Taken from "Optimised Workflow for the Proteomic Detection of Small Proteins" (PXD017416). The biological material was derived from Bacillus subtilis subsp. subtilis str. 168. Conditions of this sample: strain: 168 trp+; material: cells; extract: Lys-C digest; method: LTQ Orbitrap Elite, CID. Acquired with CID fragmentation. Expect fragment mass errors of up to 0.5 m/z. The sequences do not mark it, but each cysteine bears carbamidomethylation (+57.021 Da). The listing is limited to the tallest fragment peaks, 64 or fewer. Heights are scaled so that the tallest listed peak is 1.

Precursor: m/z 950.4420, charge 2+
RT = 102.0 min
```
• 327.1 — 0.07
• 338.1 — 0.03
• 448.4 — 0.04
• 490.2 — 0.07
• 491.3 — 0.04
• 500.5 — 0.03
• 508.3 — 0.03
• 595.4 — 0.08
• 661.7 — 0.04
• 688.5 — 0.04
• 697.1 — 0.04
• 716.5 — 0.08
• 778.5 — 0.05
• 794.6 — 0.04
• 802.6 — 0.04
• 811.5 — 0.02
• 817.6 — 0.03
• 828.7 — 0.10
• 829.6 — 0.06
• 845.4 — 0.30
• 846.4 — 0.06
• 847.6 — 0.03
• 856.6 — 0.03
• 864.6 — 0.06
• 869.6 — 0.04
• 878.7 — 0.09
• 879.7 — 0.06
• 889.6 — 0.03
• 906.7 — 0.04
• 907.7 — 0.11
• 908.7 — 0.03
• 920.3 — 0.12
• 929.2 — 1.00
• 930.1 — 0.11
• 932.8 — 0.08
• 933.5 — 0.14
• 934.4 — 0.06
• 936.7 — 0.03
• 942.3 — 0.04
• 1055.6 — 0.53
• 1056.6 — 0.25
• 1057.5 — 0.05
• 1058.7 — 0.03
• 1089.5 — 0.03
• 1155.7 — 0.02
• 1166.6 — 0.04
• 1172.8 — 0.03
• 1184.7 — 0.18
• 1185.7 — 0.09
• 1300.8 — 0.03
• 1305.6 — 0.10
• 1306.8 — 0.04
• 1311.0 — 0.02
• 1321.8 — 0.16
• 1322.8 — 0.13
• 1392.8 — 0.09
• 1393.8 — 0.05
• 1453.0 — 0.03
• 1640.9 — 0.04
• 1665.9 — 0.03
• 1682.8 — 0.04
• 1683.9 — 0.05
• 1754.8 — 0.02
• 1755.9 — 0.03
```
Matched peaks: {"1055.6": "y9", "845.4": "b7", "1056.6": "y9 isotope", "1184.7": "y10", "1321.8": "y11", "1322.8": "y11 isotope", "1305.6": "b11", "828.7": "y14(2+)", "1185.7": "y10 isotope", "878.7": "y15(2+)", "1392.8": "y12", "716.5": "b6", "595.4": "y5", "846.4": "b7 isotope", "1393.8": "y12 isotope", "778.5": "y13(2+)", "1683.9": "b14 isotope", "688.5": "a6", "697.1": "y12(2+)", "1166.6": "y10-18", "1682.8": "b14", "448.4": "y4", "1306.8": "b11 isotope", "1089.5": "b9", "1172.8": "b10-18", "817.6": "a7", "508.3": "b4", "811.5": "y7"}
Suggested sequence: (carb)-TVTYAHEPFTDFTEAK
How sure: 0.85
Modified residues: carbamylation on the N-terminus
Elemental formula: C86H122N20O29
Calculated monoisotopic mass: 1898.8687 Da
Intensity explained: 51%
Backbone bonds with an ion: 11 of 15
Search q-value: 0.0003
Taxon: Bacillus subtilis